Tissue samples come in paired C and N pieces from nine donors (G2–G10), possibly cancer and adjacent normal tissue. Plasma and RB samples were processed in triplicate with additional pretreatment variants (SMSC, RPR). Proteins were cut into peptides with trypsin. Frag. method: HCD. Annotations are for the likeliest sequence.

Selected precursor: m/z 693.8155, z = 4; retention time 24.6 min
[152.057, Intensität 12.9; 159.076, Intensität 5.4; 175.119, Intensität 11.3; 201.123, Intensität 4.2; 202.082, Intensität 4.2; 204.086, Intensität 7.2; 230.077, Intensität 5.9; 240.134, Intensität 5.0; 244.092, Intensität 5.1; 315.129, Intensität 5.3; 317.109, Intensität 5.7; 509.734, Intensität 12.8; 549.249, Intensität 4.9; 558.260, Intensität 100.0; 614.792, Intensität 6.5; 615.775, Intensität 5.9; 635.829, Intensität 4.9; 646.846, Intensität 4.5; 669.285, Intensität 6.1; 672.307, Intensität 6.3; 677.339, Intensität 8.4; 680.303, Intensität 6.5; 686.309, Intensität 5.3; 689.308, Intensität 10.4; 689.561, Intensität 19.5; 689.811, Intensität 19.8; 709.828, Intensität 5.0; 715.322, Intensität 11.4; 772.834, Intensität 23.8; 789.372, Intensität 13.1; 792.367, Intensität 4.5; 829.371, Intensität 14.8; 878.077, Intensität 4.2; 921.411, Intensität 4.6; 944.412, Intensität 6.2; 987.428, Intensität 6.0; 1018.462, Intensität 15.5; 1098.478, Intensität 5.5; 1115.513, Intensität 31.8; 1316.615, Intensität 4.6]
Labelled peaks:
m/z 175.119: y1 +R
m/z 677.339: y5
m/z 792.367: y6 +D
m/z 921.411: y7 +E
m/z 1018.462: y8 +P
m/z 509.734: y8++
m/z 615.775: y10++ +DP
m/z 715.322: y12++ +AQ
m/z 772.834: y13++ +D
m/z 987.428: y17++
m/z 686.309: b6
m/z 614.792: b11++
m/z 672.307: b12++ +D
m/z 829.371: b15++ +AQD
m/z 240.134: b2-NH3
m/z 669.285: b6-NH3
m/z 1098.478: b10-NH3
m/z 549.249: b10-H2O++
m/z 689.308: p-H2O++++
m/z 689.561: p-NH3++++
m/z 201.123: internal-LS
m/z 202.082: internal-SN
m/z 230.077: internal-ND
m/z 244.092: internal-QD
m/z 315.129: internal-GQE
m/z 317.109: internal-SND
m/z 689.811: p-NH3++++ 13C
Plausible peptides:
1. QKDGQELSNDLDAQDPPEDMKQDR [0.99]
Formula: C111H178N34O47S
Theoretical neutral mass: 2771.2304 Da
Backbone bonds with an ion: 11 of 23
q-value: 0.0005